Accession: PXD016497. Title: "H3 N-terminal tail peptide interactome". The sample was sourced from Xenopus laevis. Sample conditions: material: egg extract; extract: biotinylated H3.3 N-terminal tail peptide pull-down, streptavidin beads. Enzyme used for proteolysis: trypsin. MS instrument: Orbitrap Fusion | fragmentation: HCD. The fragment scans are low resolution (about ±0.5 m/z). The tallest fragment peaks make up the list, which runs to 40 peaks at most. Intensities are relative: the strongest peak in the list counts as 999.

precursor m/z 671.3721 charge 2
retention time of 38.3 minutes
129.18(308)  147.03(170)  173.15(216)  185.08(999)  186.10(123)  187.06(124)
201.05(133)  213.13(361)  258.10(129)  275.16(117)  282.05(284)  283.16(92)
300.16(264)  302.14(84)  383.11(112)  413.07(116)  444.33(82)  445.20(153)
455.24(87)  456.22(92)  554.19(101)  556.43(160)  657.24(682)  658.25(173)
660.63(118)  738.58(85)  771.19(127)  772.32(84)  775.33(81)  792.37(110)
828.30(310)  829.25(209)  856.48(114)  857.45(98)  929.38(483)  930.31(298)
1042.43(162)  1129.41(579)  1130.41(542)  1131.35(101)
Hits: {"IVSLTGNPDAVQK": 0.99}
Backbone bonds with an ion: 9 of 12; Organism: Xenopus laevis; Measured neutral mass: 1340.730 Da
Peak annotations: 185.08 a2, 657.24 y6, 1129.41 y11, 929.38 y9, 213.13 b2, 828.30 y8, 930.31 y9+i, 282.05 b3-H2O, 300.16 b3, 829.25 y8+i, 658.25 y6+i, 147.03 y1, 1042.43 y10, 445.20 y4, 258.10 y2-NH3, 771.19 y7, 275.16 y2, 413.07 b4, 456.22 y9-H2O(2+)